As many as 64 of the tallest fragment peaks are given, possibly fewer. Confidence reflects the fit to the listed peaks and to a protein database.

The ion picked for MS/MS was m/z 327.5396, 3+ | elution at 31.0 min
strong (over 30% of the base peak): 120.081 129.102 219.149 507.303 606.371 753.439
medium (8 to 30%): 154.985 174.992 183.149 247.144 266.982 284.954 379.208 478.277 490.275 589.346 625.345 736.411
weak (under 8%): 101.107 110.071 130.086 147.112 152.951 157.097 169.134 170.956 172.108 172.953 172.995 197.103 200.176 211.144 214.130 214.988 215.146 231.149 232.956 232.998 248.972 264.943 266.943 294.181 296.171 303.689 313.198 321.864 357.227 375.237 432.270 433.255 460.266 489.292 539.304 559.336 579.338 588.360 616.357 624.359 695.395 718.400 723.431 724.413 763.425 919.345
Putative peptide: KVFVGRFK, probability 99%
Calculated mass: 979.5967 Da
Precursor mass error: +0.3 ppm
Share of listed intensity explained: 71%
Cleavages seen: 5 of 7
Precursor neutral mass: 979.597 Da
Fragment matches: a1 (101.107); immonium F (120.081); y1-H2O (129.102); y1-NH3 (130.086); y1 (147.112); int VG (157.097); a2 (200.176); b2-NH3 (211.144); int GR (214.130); int VF-CO (219.149); int VF (247.144); y2 (294.181); y5²⁺ (303.689); int VGR (313.198); precursor-NH3³⁺ (321.864); b3-H2O (357.227); b3 (375.237); y3-H2O (432.270); y3-NH3 (433.255); int FVGR (460.266); y4-H2O (489.292); y4-NH3 (490.275); y4 (507.303); y5-NH3 (589.346); y5 (606.371); y6-NH3 (736.411); y6 (753.439)

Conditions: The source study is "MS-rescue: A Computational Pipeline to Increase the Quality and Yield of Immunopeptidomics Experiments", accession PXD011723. Taxonomy: Homo sapiens. Detergent lysis, W6/32 anti-HLA class I immunoprecipitation, acid elution, reversed-phase prefractionation pooled into two fractions (odd/even), nano-UPLC-MS/MS on Orbitrap Fusion Lumos, unspecific cleavage, label-free. No enzymatic digestion preceded the measurement of these peptides. The data come from Orbitrap Fusion Lumos.